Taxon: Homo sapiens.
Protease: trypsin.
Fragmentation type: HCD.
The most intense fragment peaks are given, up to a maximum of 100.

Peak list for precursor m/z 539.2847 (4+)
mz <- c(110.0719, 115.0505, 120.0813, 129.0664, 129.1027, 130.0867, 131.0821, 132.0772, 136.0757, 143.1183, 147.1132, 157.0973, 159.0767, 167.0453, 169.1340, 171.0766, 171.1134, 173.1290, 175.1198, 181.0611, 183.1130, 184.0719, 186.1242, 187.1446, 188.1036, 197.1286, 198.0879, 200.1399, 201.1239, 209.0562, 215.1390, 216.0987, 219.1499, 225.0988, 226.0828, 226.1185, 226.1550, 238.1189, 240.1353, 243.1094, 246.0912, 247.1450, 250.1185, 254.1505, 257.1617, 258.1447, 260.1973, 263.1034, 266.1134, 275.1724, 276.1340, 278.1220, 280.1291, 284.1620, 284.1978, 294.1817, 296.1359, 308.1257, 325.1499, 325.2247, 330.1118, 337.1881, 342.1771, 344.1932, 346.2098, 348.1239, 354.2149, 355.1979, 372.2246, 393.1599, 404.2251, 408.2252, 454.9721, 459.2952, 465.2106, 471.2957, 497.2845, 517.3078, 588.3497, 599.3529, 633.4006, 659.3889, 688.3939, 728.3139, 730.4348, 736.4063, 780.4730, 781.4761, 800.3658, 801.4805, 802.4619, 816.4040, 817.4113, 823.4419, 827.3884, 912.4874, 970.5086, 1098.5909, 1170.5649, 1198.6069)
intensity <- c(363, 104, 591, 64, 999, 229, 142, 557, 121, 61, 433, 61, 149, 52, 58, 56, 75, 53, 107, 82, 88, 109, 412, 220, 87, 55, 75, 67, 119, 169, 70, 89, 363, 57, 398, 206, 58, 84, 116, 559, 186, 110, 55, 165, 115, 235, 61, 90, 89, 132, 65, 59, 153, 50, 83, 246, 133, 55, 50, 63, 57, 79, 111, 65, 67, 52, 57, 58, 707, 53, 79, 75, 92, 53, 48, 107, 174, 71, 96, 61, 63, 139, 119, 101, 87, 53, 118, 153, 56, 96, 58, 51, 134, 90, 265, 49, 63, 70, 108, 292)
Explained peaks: 147.11 -> y1+ | 275.17 -> y2+ | 372.22 -> y3+ | 471.30 -> y4+ | 599.35 -> y5+ | 736.41 -> y6+ | 823.44 -> y7+ | 970.51 -> y8+ | 1198.61 -> y10+ | 243.11 -> b2+ | 342.18 -> b3+ | 129.10 -> y1-H2O+ | 130.09 -> y1-NH3+ | 257.16 -> y2-H2O+ | 258.14 -> y2-NH3+ | 354.21 -> y3-H2O+ | 355.20 -> y3-NH3+ | 225.10 -> b2-H2O+ | 226.08 -> b2-NH3+ | 325.15 -> b3-NH3+ | 198.09 -> int. SAG-H2O | 216.10 -> int. SAG | 344.19 -> int. SAGK | 110.07 -> immonium H | 120.08 -> immonium F
Peptide call: NQVGTISAGKPMFSHQVPQK
Estimated probability: 0.99
Share of listed intensity explained: 42%